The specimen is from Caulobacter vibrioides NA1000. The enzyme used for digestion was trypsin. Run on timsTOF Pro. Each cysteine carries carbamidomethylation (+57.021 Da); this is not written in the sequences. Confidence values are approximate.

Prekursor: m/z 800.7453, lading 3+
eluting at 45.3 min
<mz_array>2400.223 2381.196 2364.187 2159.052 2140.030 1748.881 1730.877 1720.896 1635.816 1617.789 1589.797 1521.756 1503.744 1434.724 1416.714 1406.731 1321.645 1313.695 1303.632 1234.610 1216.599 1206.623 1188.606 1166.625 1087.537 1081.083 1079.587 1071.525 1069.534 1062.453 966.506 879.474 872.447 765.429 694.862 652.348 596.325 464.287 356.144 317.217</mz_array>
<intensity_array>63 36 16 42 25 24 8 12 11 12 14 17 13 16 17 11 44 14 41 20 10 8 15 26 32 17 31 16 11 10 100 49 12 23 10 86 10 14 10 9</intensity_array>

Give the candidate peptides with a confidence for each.
LKPEEFQGGTFSISNLGMFGIK
Match confidence: very high, 99%

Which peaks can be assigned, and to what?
{"y3": 317.217, "internal PEE": 356.144, "y4": 464.287, "y6": 652.348, "y7": 765.429, "b7": 872.447, "y8": 879.474, "y9": 966.506, "b10-H2O": 1069.534, "y20-NH3 2+": 1071.525, "y10": 1079.587, "b10": 1087.537, "y11": 1166.625, "b11-H2O": 1216.599, "b11": 1234.610, "b12-H2O": 1303.632, "y12": 1313.695, "b12": 1321.645, "a13": 1406.731, "b13-H2O": 1416.714, "b13": 1434.724, "b14-H2O": 1503.744, "b14": 1521.756, "b15-H2O": 1617.789, "b15": 1635.816, "a16": 1720.896, "b16-H2O": 1730.877, "b16": 1748.881, "y20": 2159.052, "precursor": 2400.223}